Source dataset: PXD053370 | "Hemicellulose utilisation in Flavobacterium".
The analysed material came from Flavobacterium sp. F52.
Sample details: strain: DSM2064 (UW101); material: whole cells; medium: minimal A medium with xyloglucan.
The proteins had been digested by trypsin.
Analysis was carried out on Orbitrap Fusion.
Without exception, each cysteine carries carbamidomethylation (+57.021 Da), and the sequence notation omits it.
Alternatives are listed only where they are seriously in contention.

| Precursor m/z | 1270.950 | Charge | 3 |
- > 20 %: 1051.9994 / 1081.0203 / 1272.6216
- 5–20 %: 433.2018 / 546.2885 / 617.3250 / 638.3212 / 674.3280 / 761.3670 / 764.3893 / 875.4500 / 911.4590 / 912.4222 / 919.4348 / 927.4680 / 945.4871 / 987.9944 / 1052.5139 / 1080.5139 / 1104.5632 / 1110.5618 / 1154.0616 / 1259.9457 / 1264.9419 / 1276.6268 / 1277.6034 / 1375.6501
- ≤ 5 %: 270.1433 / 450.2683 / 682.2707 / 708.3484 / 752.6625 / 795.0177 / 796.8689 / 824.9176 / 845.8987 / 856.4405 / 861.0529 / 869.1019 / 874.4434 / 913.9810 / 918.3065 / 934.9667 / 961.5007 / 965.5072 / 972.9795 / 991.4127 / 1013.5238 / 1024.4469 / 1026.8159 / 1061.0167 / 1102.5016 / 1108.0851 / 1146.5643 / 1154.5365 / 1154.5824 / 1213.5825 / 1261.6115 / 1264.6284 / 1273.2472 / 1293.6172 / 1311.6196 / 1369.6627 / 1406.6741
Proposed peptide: ISSSDALSLAGTGVSGTFGPPAFVSETEAYFFALNDGK
Posterior probability: 0.90
Alternative assignments: -
PTMs: none | Formula: C172H256N40O58 | Calculated mass: 3809.8312 Da | Share of listed intensity explained: 40% | Residues the ladder does not order: I1-L7, G11-T17, P20-A22, V24-E26, T27-Y30, N35-K38
What each peak is: 270.1433 b3-18 | 433.2018 y4 | 546.2885 y5 | 617.3250 y6 | 674.3280 b7 | 761.3670 b8 | 764.3893 y7 | 845.8987 y15(2+) | 856.4405 b9-18 | 874.4434 b9 | 911.4590 y8 | 919.4348 y16(2+) | 927.4680 b10-18 | 945.4871 b10 | 1051.9994 y19(2+) | 1080.5139 y20(2+) | 1081.0203 y20(2+)+i | 1154.0616 y21(2+) | 1264.9419 p-18(3+) | 1375.6501 y12